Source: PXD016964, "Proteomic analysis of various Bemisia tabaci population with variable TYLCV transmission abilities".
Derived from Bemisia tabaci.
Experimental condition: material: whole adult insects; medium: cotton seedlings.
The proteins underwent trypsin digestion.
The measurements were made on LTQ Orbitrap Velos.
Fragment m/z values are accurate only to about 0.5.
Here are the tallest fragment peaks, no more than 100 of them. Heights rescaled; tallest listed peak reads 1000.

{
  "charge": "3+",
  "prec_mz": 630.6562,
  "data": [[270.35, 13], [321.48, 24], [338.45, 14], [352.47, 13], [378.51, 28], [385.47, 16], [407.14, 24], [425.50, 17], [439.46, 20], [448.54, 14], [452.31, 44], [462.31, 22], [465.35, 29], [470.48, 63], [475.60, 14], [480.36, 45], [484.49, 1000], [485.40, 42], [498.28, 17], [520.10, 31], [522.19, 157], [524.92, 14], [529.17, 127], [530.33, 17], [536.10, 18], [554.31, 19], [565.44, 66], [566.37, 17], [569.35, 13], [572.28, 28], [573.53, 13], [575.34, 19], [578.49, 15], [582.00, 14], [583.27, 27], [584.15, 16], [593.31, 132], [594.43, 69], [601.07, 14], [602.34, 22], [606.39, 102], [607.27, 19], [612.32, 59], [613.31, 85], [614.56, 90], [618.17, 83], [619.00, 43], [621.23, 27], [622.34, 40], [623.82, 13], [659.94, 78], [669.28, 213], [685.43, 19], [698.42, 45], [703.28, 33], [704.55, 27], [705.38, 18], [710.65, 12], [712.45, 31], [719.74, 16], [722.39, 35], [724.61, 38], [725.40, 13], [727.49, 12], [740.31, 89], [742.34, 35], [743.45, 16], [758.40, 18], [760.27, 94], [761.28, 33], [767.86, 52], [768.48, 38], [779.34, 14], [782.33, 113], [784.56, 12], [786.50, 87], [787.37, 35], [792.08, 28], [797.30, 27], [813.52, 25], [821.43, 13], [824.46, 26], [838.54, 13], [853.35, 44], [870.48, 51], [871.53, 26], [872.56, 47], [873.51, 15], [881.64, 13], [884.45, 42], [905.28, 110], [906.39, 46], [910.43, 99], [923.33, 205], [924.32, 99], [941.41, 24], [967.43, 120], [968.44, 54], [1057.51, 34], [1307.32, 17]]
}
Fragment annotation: y5 at 583.27; y6 +D at 698.42; y7 +D at 813.52; y8 +G at 870.48; y9 +P at 967.43; y9++ at 484.49; y12++ +MGY at 659.94; y14++ +SE at 767.86; y15++ +L at 824.46; b5 at 572.28; b6 +M at 703.28; b7 +G at 760.27; b8 +Y at 923.33; b8++ at 462.31; y4-H2O at 452.31; b7-H2O at 742.34; b8-H2O at 905.28; b7-H2O isotope at 743.45; b7 isotope at 761.28; y8 isotope at 871.53; b8-H2O isotope at 906.39; b8 isotope at 924.32; y9 isotope at 968.44
Potential peptides: {"ELLSEMGYPGDDIPIIK": "99%"}
PTMs: none | Chemical formula: C85H136N18O28S | Error: -1.3 ppm | Explained intensity: 43% | Bonds covered: 10 of 16 | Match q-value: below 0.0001 | Protein: Elongation factor Tu (BEMITA_LOCUS9145, A0A9P0F3I3) | Neutral mass: 1888.947 Da | Order taken from the database: E1-L2, S4-E5, I13-K17